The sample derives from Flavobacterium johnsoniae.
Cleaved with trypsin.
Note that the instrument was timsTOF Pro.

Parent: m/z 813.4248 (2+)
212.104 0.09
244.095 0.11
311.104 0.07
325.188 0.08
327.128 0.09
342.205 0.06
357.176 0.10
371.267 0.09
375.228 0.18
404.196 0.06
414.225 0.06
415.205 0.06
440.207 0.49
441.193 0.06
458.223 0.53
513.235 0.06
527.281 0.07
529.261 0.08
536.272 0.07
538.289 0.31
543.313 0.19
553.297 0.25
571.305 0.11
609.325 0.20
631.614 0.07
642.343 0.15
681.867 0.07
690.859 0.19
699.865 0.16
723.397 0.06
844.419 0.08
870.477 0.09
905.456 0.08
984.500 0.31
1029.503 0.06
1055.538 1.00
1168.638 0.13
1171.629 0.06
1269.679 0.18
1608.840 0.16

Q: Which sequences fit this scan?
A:
1. LDQTIADFLAYLDK | 0.99

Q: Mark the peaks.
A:
ion	m/z
b3	357.176
y3	375.228
b4-H2O	440.207
b4-NH3	441.193
b4	458.223
y4	538.289
a5	543.313
b5-H2O	553.297
b5	571.305
y5	609.325
b6	642.343
y12-NH3^2+	690.859
y8	984.500
y9	1055.538
y10	1168.638
y11	1269.679

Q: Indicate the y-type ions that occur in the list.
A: y3, y4, y5, y8, y9, y10 and y11.

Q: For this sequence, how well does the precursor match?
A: Using the theoretical m/z of 813.4247, one obtains an error of +0.1 ppm.